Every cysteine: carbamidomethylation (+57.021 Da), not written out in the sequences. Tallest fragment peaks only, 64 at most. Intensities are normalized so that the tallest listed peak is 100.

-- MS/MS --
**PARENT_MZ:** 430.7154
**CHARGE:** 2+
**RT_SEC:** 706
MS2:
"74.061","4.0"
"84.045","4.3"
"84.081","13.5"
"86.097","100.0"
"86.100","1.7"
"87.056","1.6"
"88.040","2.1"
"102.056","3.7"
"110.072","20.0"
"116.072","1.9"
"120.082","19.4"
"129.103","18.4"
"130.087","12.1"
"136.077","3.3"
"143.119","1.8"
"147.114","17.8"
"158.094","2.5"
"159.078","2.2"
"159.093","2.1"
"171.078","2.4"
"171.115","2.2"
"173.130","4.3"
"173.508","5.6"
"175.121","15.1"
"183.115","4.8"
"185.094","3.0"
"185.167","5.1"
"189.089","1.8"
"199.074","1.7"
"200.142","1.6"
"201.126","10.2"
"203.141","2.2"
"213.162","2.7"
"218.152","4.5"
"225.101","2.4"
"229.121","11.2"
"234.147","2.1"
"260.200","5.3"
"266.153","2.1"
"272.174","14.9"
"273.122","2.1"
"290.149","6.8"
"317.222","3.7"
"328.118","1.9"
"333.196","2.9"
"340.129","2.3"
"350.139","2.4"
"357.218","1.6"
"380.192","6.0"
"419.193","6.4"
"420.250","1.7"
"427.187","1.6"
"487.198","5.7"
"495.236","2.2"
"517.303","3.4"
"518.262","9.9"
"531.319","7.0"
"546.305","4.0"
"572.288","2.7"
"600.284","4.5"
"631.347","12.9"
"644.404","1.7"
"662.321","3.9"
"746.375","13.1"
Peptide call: TPDDVWK
Confidence: very likely
Mods: none; Formula: C39H57N9O13; Backbone bonds with an ion: 4 of 6; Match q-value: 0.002; From protein: Zinc-regulated transporter 1 (ZRT1, P32804); Measured neutral mass: 859.416 Da; Residues the ladder does not order: D3-V5
Marked peaks: [(74.06, "a1+"), (84.08, "immonium K-NH3"), (88.04, "immonium D"), (129.10, "y1-H2O+"), (130.09, "y1-NH3+"), (147.11, "y1+"), (159.09, "immonium W"), (171.12, "a2+"), (333.20, "y2+"), (380.19, "y6++"), (662.32, "y5+")]

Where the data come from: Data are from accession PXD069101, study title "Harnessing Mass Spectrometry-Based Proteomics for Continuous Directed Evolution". Species: Saccharomyces cerevisiae. The sample: method: nano C18 LC, Orbitrap Fusion DDA, label-free. Proteins were proteolysed with trypsin. Acquired with HCD fragmentation.